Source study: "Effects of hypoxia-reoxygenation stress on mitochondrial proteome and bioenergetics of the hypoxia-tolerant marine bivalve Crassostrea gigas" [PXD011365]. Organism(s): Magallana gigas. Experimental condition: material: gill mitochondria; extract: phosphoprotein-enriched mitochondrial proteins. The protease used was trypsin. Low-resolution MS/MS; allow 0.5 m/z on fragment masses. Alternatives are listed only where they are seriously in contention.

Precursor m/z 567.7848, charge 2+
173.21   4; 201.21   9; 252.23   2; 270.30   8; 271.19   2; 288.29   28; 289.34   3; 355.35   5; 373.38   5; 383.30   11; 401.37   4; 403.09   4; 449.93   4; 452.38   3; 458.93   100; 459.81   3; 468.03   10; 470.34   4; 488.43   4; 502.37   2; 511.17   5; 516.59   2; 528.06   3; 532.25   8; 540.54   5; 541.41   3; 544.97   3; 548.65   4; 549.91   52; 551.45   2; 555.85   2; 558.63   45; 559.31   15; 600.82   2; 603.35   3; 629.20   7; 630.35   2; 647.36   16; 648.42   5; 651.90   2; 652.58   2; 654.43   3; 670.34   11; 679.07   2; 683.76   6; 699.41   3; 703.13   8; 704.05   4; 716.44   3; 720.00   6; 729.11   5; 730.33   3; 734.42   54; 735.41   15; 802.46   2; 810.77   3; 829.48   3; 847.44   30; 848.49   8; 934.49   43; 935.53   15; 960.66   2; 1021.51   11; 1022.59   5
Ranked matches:
  ISSLSDEDLR, probability 0.99
Elemental formula: C46H79N13O20
Calculated mass: 1133.5564 Da
Error: -1.2 ppm
Matched intensity: 69%
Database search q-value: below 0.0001
Measured neutral mass: 1133.555 Da
Assignments:
173.21 a2
201.21 b2
270.30 y2-H2O or b3-H2O
288.29 y2 or b3
373.38 a4
383.30 b4-H2O
401.37 b4
458.93 y8-H2O++
468.03 y8++
470.34 b5-H2O
488.43 b5
532.25 y4
558.63 precursor-H2O++
603.35 b6
647.36 y5
648.42 y5 isotope
716.44 y6-H2O
734.42 y6
735.41 y6 isotope
847.44 y7
848.49 y7 isotope
934.49 y8
935.53 y8 isotope
960.66 b9
1021.51 y9
1022.59 y9 isotope